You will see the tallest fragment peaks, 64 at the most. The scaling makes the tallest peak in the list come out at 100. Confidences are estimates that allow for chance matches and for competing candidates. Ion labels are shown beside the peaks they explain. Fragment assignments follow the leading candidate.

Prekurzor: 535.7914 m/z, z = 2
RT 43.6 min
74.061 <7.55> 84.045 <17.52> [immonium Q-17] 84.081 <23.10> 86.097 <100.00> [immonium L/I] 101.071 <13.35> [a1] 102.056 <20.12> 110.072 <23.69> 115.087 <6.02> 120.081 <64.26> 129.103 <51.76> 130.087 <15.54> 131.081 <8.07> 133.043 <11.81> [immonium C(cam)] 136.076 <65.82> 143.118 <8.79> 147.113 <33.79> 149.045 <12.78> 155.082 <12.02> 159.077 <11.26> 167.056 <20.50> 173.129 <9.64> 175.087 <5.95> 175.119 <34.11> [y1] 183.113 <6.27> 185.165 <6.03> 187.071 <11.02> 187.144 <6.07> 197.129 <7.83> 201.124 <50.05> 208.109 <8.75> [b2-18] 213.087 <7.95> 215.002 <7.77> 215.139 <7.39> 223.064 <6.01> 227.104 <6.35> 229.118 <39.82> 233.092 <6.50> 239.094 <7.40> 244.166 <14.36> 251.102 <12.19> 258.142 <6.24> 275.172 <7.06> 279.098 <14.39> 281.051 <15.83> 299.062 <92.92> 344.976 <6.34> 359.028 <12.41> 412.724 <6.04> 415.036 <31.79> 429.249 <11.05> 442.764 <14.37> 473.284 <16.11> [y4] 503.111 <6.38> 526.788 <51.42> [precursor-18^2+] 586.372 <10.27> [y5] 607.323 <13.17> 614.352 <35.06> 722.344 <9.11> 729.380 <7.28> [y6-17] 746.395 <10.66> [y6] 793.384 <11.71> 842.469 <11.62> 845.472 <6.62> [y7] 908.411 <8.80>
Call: QPVC(+57.02)LAINR
Estimated probability: 99%
Modified residues: carbamidomethylation on C4
Molecular formula: C45H79N15O13S
Monoisotopic mass: 1069.5702 Da
Mass error: -1.9 ppm
Intensity explained: 24%
Backbone bonds with an ion: 5 of 8
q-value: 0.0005
Source protein: Glutathione synthetase (GSS, D8LRH4)
Protein positions: 115-123
Precursor neutral mass: 1069.568 Da
Probably co-isolated: YDADGFVER, charge 2, m/z 536.24; its peaks: 279.098 [b2], 607.323 [y5], 722.344 [y6], 793.384 [y7], 908.411 [y8]

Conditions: In terms of species, the sample is from Ectocarpus siliculosus. Experimental condition: strain: Ec32; material: histones from isolated nuclei; extract: acid-extracted histones, SDS-PAGE gel band, protease digest. Digestion of the proteins employed trypsin. Instrument: Q Exactive HF-X (fragmentation by HCD).